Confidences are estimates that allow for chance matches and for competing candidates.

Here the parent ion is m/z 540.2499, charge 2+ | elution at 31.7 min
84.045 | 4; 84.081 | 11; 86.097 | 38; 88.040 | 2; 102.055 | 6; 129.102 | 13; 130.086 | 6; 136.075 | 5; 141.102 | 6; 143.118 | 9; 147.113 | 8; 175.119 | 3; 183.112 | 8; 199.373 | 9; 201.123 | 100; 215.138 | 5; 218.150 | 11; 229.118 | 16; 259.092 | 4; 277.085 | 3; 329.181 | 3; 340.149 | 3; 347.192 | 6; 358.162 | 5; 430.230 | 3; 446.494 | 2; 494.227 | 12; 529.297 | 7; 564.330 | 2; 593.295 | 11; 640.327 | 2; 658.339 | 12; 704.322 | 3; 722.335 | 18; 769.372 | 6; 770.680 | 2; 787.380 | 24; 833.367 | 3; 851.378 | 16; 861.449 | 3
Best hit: DLEEVM(ox)EAK (99%)
Precursor mass error: +0.0 ppm; Bond coverage: 7 of 8; Neutral mass: 1078.485 Da; Stretches of unproven order: D1-L2
Fragment annotation: 84.045 E-18 immonium | 84.081 K-17 immonium | 86.097 L/I immonium | 88.040 a1 | 102.055 E immonium | 129.102 y1-18 | 130.086 y1-17 | 147.113 y1 | 201.123 a2 | 218.150 y2 | 229.118 b2 | 259.092 internal EE | 277.085 internal M(ox)E | 329.181 y3-18 | 340.149 b3-18 | 347.192 y3 | 358.162 b3 | 430.230 y4-64 | 494.227 y4 | 529.297 y5-64 | 593.295 y5 | 658.339 y6-64 | 704.322 y6-18 | 722.335 y6 | 787.380 y7-64 | 833.367 y7-18 | 851.378 y7

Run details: Sample: Schistosoma mansoni. The sample: material: esophageal fragment of adult worm; time: adult, 45 days after mouse infection. The protease used was trypsin. The mass spectrometer was Q Exactive HF.